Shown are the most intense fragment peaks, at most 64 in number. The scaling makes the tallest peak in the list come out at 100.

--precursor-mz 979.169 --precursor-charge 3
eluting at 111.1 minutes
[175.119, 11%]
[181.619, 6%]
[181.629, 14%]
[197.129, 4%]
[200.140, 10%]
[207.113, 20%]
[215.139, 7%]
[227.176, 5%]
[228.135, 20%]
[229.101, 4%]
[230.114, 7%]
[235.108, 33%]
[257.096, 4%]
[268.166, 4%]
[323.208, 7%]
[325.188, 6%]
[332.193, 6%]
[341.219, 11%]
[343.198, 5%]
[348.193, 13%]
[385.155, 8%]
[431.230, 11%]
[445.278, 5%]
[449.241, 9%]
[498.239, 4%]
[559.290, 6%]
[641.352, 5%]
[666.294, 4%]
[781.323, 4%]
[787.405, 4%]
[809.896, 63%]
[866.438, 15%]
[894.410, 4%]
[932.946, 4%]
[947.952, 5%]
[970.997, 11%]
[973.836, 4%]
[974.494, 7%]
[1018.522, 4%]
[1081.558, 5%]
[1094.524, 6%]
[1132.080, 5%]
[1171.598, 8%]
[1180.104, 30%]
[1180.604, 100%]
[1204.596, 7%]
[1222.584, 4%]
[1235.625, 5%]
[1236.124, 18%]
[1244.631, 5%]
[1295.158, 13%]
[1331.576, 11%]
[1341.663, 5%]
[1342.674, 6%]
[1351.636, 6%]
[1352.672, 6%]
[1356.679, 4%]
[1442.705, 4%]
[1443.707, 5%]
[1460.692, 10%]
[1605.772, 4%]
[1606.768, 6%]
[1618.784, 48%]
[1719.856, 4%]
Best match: SFLTQPTTLLDIYTHWQQTSELGQK
Certainty: 0.90
Mods: none
Chemical formula: C133H203N33O42
Calculated monoisotopic mass: 2934.4763 Da
Intensity explained: 29%
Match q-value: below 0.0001
From protein: Treacle protein isoform X2 (Tcof1, A0A9J7GTW8)
Residues: 38-62
Taxon: Cricetulus griseus
Precursor neutral mass: 2934.485 Da
Order not shown by the fragments: S1-F2, P6-I12, Q17-E21, G23-K25
Fragment assignments:
  207.113 a2
  235.108 b2
  325.188 internal LTQ-H2O
  332.193 y3
  343.198 internal LTQ
  348.193 b3
  431.230 b4-H2O
  445.278 y4
  449.241 b4
  559.290 b5-H2O
  641.352 internal PTTLLD
  1018.522 y9
  1171.598 y20-NH3++
  1180.104 y20++
  1204.596 y10
  1235.625 y21-NH3++
  1341.663 y11
  1342.674 y23-NH3++
  1442.705 y12
  1443.707 y12 13C
  1605.772 y13
  1606.768 y13 13C

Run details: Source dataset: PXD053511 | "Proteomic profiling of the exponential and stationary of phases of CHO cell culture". Taxonomy: Cricetulus griseus. The sample: strain: CHO-K1GS (non-antibody producing); material: cell pellet; medium: CD FortiCHO with 4 mM L-glutamine; treatment: cycloheximide before harvest; dose: 100 µg/ml for 5 min; time: 96 h (exponential phase). Protease for the digest: trypsin. The spectra come from Orbitrap Eclipse, and fragmentation was by HCD.